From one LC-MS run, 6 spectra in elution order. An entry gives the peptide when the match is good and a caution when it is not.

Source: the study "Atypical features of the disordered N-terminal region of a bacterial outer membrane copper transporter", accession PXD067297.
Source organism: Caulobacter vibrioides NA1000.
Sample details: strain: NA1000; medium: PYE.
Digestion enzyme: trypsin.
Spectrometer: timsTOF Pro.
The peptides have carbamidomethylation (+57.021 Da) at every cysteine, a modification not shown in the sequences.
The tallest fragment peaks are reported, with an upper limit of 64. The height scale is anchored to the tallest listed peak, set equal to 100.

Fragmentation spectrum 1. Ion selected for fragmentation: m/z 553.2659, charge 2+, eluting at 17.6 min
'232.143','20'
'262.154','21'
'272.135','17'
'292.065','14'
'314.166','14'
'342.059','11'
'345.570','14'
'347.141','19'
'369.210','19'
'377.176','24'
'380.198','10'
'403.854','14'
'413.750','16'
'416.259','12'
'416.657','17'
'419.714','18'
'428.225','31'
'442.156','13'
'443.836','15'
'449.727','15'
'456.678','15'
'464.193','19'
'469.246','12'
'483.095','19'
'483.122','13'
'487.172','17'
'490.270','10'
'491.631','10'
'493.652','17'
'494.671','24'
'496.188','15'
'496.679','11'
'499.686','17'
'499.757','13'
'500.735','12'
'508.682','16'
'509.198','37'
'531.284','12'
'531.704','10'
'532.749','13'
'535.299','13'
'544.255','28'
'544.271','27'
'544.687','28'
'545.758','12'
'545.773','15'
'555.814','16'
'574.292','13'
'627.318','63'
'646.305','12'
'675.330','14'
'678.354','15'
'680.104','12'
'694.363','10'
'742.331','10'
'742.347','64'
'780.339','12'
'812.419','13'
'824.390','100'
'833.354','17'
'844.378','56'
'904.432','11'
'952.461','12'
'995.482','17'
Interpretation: SYIDHIDSR (almost certain, 99%)
Backbone bonds with an ion: 6 of 8
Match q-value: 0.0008
Protein: Ferrichrome-iron receptor (CCNA_01856, A0A0H3C999)
Peptide ends: one end was not made by the enzyme
Peak assignments: 262.154 (y2) | 377.176 (y3) | 490.270 (y4) | 627.318 (y5) | 314.166 (y5(2+)) | 742.347 (y6) | 428.225 (y7(2+)) | 844.378 (b7) | 419.714 (y7-NH3(2+)) | 544.255 (prec-H2O(2+))

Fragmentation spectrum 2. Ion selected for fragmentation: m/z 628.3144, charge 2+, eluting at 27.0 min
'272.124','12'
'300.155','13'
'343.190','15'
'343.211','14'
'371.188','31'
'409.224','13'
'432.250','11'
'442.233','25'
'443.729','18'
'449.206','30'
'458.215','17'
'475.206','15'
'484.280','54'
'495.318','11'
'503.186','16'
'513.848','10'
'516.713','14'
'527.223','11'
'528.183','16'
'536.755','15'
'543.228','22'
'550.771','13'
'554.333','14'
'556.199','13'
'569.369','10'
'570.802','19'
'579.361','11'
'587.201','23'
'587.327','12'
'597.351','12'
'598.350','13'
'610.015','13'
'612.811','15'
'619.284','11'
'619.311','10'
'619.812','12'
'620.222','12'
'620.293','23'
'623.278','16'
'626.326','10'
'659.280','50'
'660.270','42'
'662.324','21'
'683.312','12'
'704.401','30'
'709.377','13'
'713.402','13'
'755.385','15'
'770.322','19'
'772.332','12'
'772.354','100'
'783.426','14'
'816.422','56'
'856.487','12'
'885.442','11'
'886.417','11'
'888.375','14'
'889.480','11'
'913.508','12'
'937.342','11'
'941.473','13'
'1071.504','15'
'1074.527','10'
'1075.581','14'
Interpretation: LAGELLDASN[Ammonia-loss]NR (less likely, 20%); LAGELLDASNN[Ammonia-loss]R (less likely, 20%)
Localization is not certain.
Peak assignments (top candidate): 659.280 (y6) | 772.354 (y7) | 885.442 (y8) | 1071.504 (y10) | 371.188 (b4) | 484.280 (b5) | 597.351 (b6) | 783.426 (b8) | 527.223 (y5-NH3) | 579.361 (b6-H2O) | 569.369 (a6) | 619.311 (prec-H2O(2+)) | 619.812 (prec-NH3(2+)) | 300.155 (internal GEL)

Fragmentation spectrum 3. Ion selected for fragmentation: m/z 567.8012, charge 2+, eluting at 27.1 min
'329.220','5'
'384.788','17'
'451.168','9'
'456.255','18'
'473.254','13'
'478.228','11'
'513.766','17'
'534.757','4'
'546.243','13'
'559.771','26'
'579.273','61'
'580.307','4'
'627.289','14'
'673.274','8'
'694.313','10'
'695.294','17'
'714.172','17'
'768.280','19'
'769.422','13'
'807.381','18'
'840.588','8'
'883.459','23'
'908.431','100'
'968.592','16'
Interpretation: ILTLDNDLFA (about even, 50%)
Peak assignments: 579.273 (y5) | 694.313 (y6) | 807.381 (y7) | 908.431 (y8)

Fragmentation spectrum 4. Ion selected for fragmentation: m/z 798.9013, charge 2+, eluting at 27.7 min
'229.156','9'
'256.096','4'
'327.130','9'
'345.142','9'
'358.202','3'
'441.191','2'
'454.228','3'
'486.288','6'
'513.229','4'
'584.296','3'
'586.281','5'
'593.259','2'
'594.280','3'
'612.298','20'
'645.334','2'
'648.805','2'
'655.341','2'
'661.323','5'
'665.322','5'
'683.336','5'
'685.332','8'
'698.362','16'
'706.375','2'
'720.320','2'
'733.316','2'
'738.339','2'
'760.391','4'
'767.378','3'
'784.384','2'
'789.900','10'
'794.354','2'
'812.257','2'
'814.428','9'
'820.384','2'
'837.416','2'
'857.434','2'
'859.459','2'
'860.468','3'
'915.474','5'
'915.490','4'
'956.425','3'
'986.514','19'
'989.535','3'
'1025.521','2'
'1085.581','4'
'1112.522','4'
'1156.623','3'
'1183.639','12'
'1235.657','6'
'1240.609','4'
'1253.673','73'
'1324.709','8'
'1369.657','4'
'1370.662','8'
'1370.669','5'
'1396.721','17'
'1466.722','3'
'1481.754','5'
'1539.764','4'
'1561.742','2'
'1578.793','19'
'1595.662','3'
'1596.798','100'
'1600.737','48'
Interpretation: NSPDPVQVVTAEQGR (highly likely, 90%)
Backbone bonds with an ion: 5 of 14
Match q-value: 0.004
Protein: TonB-dependent outer membrane receptor (CCNA_01155, A0A0H3C8S1)
Peptide ends: one end was not made by the enzyme
Peak assignments: 661.323 (y6) | 760.391 (y7) | 859.459 (y8) | 1183.639 (y11) | 698.362 (y13(2+)) | 738.339 (b7) | 593.259 (b6-NH3) | 820.384 (b8-NH3) | 789.900 (prec-H2O(2+)) | 1596.798 (prec)

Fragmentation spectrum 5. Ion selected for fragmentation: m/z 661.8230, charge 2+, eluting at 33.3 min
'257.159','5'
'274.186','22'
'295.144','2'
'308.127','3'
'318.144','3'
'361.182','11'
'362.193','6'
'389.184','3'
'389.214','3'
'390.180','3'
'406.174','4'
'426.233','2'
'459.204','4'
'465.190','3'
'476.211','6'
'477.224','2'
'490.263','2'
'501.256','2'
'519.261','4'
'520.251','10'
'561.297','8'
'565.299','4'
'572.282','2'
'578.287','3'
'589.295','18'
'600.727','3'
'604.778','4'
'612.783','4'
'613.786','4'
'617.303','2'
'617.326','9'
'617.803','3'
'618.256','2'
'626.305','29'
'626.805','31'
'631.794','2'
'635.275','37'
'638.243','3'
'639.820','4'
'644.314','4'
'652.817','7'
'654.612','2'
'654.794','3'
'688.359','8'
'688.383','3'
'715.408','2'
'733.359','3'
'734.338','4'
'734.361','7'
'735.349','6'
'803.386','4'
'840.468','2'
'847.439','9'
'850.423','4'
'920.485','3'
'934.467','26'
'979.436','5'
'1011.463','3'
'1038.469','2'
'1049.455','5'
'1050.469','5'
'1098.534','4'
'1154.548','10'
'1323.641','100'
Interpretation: APGYSLVN[Deamidated]MDVR (almost certain, 99%)
Backbone bonds with an ion: 9 of 11
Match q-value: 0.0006
Protein: TonB-dependent receptor (CCNA_00210, A0A0H3C4Q2)
Peak assignments: 274.186 (y2) | 389.214 (y3) | 520.251 (y4) | 635.275 (y5) | 734.361 (y6) | 847.439 (y7) | 934.467 (y8) | 1154.548 (y10) | 626.305 (y11(2+)) | 389.184 (b4) | 476.211 (b5) | 589.295 (b6) | 688.359 (b7) | 803.386 (b8) | 1049.455 (b10) | 257.159 (y2-NH3) | 618.256 (y5-NH3) | 617.303 (y11-H2O(2+)) | 617.803 (y11-NH3(2+)) | 361.182 (a4) | 561.297 (a6) | 652.817 (prec-H2O(2+)) | 318.144 (internal PGY) | 617.326 (internal PGYSLV) | 626.805 (y11(2+) 13C)

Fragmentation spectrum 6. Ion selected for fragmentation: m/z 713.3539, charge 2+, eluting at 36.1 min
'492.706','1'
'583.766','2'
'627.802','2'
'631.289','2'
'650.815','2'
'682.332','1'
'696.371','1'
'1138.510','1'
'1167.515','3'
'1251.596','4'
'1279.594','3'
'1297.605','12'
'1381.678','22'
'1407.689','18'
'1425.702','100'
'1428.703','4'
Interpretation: unidentified